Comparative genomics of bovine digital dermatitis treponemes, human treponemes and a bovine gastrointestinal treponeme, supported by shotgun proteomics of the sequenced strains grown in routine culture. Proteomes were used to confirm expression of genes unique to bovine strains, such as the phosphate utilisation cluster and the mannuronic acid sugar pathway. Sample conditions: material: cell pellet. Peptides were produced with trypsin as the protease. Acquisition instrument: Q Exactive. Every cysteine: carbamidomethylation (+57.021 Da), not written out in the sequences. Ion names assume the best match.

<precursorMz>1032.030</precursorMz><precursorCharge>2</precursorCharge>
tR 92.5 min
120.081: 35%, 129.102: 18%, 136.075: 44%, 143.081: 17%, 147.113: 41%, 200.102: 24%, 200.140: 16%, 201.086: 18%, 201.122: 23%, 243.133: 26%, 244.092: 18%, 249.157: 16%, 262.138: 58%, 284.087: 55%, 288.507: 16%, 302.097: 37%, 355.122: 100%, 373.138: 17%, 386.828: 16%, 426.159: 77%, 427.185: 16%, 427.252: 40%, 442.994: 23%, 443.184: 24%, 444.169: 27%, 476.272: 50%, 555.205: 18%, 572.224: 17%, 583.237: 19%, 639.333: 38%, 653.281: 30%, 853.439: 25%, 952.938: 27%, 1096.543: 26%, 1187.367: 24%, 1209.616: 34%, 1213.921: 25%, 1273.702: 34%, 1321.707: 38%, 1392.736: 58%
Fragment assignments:
147.113 → y1+
262.138 → y2+
476.272 → y4+
639.333 → y5+
853.439 → y7+
1321.707 → y11+
1392.736 → y12+
302.097 → b3+
373.138 → b4+
444.169 → b5+
572.224 → b6+
129.102 → y1-H2O+
284.087 → b3-H2O+
355.122 → b4-H2O+
426.159 → b5-H2O+
555.205 → b6-NH3+
653.281 → b7-H2O+
143.081 → internal-AA
200.102 → internal-AQ
243.133 → internal-LE
244.092 → internal-GDA
427.252 → internal-AILE
136.075 → immonium Y
Peptide matches: {"EGDAAQVAILELVDYTLDK": "99%"}
Mods: none; Molecular formula: C91H147N21O33; Calculated mass: 2062.0470 Da; Share of listed intensity explained: 69%; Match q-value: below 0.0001; Order not fixed by the main ion series: E1-D3, I9-L12, V13-D14, T16-L17